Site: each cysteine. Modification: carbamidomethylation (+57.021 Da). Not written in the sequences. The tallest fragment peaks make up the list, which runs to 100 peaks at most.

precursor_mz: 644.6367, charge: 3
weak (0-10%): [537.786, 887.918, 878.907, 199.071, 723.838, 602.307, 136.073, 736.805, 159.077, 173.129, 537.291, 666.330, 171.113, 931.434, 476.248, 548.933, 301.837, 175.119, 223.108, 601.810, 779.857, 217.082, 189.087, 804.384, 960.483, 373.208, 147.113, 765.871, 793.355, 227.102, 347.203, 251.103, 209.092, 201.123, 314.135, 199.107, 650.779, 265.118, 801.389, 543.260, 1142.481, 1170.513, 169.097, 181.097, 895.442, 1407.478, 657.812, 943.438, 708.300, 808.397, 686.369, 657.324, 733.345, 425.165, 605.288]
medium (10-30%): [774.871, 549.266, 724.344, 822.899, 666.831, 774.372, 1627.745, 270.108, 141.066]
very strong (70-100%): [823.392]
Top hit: ASEPTDEEIRAQEEATR (secure)
Modified residues: none
Formula: C77H126N24O34
Error: +0.7 ppm
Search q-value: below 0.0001
Protein match: Autophagy-related protein 6 (SMACR_02852, A0A8S8ZS25)
Protein positions: 202-218
Precursor neutral mass: 1930.888 Da
Order not shown by the fragments: A1-S2, A15-T16
Ions assigned: {"b2-H2O": 141.066, "b2": 159.077, "y1": 175.119, "b3-H2O": 270.108, "int(SEP)": 314.135, "y3": 347.203, "y4": 476.248, "y9^2+": 537.291, "y14^3+": 548.933, "y10^2+": 601.810, "y5": 605.288, "y11-H2O^2+": 657.324, "y11-NH3^2+": 657.812, "y11^2+": 666.330, "y12^2+": 723.838, "y6": 733.345, "y13^2+": 774.372, "b14^2+": 793.355, "y7": 804.384, "y14^2+": 822.899, "y15-NH3^2+": 878.907, "y8": 960.483, "y14-NH3": 1627.745}

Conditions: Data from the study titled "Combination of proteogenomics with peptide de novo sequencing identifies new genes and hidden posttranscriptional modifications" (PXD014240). Sample organism: Sordaria macrospora. Experimental condition: strain: R19027 (wild type); genotype: wild type; genome: PRJNA391581; material: mycelium; time: 7 days; medium: BMM liquid medium; method: trypsin digestion, pH 8. The sample was digested using trypsin.